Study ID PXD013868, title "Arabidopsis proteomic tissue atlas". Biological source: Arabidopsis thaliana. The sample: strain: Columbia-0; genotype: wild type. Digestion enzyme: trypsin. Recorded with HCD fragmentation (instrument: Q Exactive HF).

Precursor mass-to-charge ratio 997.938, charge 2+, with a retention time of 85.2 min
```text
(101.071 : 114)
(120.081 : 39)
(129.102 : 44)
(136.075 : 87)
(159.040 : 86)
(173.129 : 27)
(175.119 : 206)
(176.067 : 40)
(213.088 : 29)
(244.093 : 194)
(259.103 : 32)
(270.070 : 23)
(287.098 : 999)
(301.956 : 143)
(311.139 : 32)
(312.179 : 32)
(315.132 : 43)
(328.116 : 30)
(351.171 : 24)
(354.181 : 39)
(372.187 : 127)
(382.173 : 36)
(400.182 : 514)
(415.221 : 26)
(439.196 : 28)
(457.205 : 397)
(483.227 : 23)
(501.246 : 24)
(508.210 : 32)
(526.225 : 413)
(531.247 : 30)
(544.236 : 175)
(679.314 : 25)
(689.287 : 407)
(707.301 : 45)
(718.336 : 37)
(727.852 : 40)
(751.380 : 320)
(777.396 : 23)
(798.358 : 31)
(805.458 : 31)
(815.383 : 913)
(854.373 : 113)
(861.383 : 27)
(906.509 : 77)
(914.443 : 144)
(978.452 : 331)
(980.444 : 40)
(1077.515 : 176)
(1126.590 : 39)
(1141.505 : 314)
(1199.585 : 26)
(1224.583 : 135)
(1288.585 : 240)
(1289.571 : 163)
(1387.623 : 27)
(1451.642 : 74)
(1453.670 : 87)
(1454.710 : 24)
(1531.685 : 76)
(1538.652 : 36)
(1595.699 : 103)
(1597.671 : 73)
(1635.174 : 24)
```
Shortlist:
1) (+43.01)-DQIGSYFYYPSTAM(+15.99)HR | 90%
Mods: carbamylation on the N-terminus and oxidation on M14
Monoisotopic mass: 1993.8629 Da
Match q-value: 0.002
Protein match: L-ascorbate oxidase pectinesterase-like protein pollen-specific protein-like (SKS11, Q9LJF2)
Residues: 119-134
Precursor neutral mass: 1993.861 Da
Order not fixed by the main ion series: S11-M14
Marked peaks:
```text
(101.071 : 114) <imm(Q)>
(120.081 : 39) <imm(F)>
(129.102 : 44) <?>
(136.075 : 87) <imm(Y)>
(159.040 : 86) <b1>
(173.129 : 27) <?>
(175.119 : 206) <y1>
(176.067 : 40) <?>
(213.088 : 29) <?>
(244.093 : 194) <?>
(259.103 : 32) <a2>
(270.070 : 23) <b2-NH3>
(287.098 : 999) <b2>
(301.956 : 143) <?>
(311.139 : 32) <int(YF)>
(312.179 : 32) <y2>
(315.132 : 43) <?>
(328.116 : 30) <?>
(351.171 : 24) <?>
(354.181 : 39) <?>
(372.187 : 127) <a3>
(382.173 : 36) <b3-H2O>
(400.182 : 514) <b3>
(415.221 : 26) <?>
(439.196 : 28) <b4-H2O>
(457.205 : 397) <b4>
(483.227 : 23) <?>
(501.246 : 24) <?>
(508.210 : 32) <?>
(526.225 : 413) <b5-H2O>
(531.247 : 30) <?>
(544.236 : 175) <b5>
(679.314 : 25) <?>
(689.287 : 407) <b6-H2O>
(707.301 : 45) <b6>
(718.336 : 37) <y6>
(727.852 : 40) <?>
(751.380 : 320) <?>
(777.396 : 23) <?>
(798.358 : 31) <y13++>
(805.458 : 31) <?>
(815.383 : 913) <y7>
(854.373 : 113) <b7>
(861.383 : 27) <?>
(906.509 : 77) <?>
(914.443 : 144) <y8-CH4SO>
(978.452 : 331) <y8>
(980.444 : 40) <?>
(1077.515 : 176) <y9-CH4SO>
(1126.590 : 39) <?>
(1141.505 : 314) <y9>
(1199.585 : 26) <?>
(1224.583 : 135) <y10-CH4SO>
(1288.585 : 240) <y10>
(1289.571 : 163) <?>
(1387.623 : 27) <?>
(1451.642 : 74) <y11>
(1453.670 : 87) <?>
(1454.710 : 24) <?>
(1531.685 : 76) <?>
(1538.652 : 36) <?>
(1595.699 : 103) <y13>
(1597.671 : 73) <?>
(1635.174 : 24) <?>
```